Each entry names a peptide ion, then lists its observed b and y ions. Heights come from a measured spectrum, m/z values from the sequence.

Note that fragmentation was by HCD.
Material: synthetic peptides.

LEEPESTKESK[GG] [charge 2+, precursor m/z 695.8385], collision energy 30
243.134 <74> "b2"
261.156 <9> "y1"
348.188 <8> "y2"
372.177 <24> "b3"
461.727 <2> "y7^2"
469.229 <1> "b4"
477.230 <2> "y3"
510.254 <62> "y8^2"
565.764 <28> "b10^2"
574.775 <8> "y9^2"
598.272 <1> "b5"
605.325 <9> "y4"
639.296 <5> "y10^2"
706.373 <9> "y5"
793.405 <21> "y6"
922.448 <10> "y7"
1019.500 <100> "y8"
1043.489 <3> "b9"
1130.521 <12> "b10"
1148.543 <14> "y9"
1277.586 <2> "y10"

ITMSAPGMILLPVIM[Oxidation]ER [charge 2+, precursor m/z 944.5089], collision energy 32
175.119 <7> "y1"
215.139 <16> "b2"
304.162 <2> "y2"
433.212 <4> "b4"
451.197 <3> "y3"
504.249 <7> "b5"
564.281 <2> "y4"
663.349 <2> "y5"
692.888 <8> "y12^2"
728.407 <2> "y13^2"
760.402 <95> "y6"
789.363 <2> "b8"
873.486 <35> "y7"
902.447 <2> "b9"
986.570 <43> "y8"
1015.531 <2> "b10"
1099.654 <22> "y9"
1230.695 <5> "y10"
1287.716 <11> "y11"
1384.769 <100> "y12"
1455.806 <7> "y13"
1542.838 <3> "y14"

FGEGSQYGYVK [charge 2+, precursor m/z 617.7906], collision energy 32
147.113 <29> "y1"
205.097 <74> "b2"
246.181 <25> "y2"
334.140 <16> "b3"
391.161 <5> "b4"
409.245 <13> "y3"
451.224 <2> "y8^2"
466.266 <50> "y4"
629.329 <49> "y5"
757.388 <15> "y6"
844.420 <30> "y7"
901.441 <100> "y8"
1030.484 <36> "y9"
1087.505 <87> "y10"

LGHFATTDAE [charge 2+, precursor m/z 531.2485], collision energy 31
148.060 <100> "y1"
171.113 <3> "b2"
219.098 <47> "y2"
308.172 <22> "b3"
314.166 <2> "b6^2"
334.124 <6> "y3"
364.690 <2> "b7^2"
422.203 <33> "b8^2"
455.240 <17> "b4"
526.277 <27> "b5"
536.220 <2> "y5"
627.325 <17> "b6"
728.373 <9> "b7"
843.400 <54> "b8"
914.437 <23> "b9"

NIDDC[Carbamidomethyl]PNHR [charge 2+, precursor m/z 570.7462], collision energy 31
175.119 <10> "y1"
228.134 <21> "b2"
312.178 <8> "y2"
342.156 <5> "y5^2"
343.161 <6> "b3"
399.669 <7> "y6^2"
457.183 <16> "y7^2"
513.725 <13> "y8^2"
523.274 <39> "y4"
683.304 <37> "y5"
798.331 <25> "y6"
913.358 <100> "y7"

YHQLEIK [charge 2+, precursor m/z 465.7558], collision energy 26
147.113 <41> "y1"
260.197 <56> "y2"
301.130 <78> "b2"
384.224 <100> "y6^2"
389.239 <4> "y3"
429.188 <16> "b3"
502.324 <13> "y4"
542.272 <9> "b4"
630.382 <69> "y5"
671.315 <44> "b5"
767.441 <12> "y6"
784.399 <13> "b6"

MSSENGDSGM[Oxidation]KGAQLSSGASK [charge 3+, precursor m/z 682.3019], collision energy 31
147.113 <10> "y1"
219.080 <51> "b2"
234.145 <24> "y2"
305.182 <6> "y3"
306.112 <6> "b3"
362.203 <19> "y4"
389.209 <3> "y8^2"
435.154 <5> "b4"
449.235 <21> "y5"
517.285 <10> "y11^2"
536.267 <51> "y6"
549.197 <3> "b5"
590.803 <4> "y12^2"
619.314 <15> "y13^2"
649.352 <33> "y7"
662.830 <51> "y14^2"
720.343 <22> "y15^2"
748.854 <60> "y16^2"
777.410 <18> "y8"
805.876 <73> "y17^2"
848.447 <9> "y9"
870.397 <30> "y18^2"
905.469 <55> "y10"
913.913 <90> "y19^2"
957.429 <100> "y20^2"
1033.564 <12> "y11"
1237.620 <5> "y13"
1324.653 <5> "y14"